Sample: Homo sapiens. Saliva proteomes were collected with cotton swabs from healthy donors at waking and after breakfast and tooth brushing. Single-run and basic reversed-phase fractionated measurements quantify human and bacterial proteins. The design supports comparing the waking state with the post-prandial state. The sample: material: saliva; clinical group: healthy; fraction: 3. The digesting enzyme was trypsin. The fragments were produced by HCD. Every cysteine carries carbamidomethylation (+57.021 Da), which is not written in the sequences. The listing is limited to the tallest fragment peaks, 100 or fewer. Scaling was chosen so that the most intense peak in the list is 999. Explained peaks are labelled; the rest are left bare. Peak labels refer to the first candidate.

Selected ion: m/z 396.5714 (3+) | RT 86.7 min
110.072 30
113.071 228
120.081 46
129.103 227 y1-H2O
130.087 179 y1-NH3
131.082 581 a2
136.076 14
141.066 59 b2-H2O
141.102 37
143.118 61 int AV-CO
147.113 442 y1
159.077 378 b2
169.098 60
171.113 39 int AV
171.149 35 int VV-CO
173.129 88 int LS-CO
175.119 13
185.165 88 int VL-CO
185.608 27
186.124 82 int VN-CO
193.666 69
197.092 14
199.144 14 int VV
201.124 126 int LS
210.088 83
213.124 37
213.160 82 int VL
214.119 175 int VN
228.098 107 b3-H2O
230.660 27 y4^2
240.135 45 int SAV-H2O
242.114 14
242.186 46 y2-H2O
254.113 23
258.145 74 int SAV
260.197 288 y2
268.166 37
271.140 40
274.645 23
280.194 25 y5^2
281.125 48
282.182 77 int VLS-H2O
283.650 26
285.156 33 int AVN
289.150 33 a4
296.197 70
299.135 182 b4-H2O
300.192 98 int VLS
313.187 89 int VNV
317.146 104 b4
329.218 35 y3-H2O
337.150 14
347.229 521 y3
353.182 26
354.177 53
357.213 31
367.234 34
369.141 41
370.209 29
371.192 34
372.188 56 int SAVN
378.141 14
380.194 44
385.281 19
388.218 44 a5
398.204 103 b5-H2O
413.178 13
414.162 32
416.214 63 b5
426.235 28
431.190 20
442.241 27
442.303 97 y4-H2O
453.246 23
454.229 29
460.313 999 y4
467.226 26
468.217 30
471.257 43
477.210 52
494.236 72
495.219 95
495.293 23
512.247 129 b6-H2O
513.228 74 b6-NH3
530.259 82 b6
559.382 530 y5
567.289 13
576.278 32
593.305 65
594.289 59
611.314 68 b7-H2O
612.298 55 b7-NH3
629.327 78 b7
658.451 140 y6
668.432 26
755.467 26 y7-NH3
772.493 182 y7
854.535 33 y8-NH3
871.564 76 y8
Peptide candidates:
#1 GTSAVNVVLSLK, 0.99
Modifications: none; Molecular formula: C52H94N14O17; Theoretical neutral mass: 1186.6921 Da; Mass error: +0.2 ppm; Cleavages seen: 9 of 11; Source protein: Transcobalamin-1 (TCN1, P20061); Location: 51-62; Observed mass: 1186.692 Da; Residues whose order the peaks leave open: G1-T2, S3-A4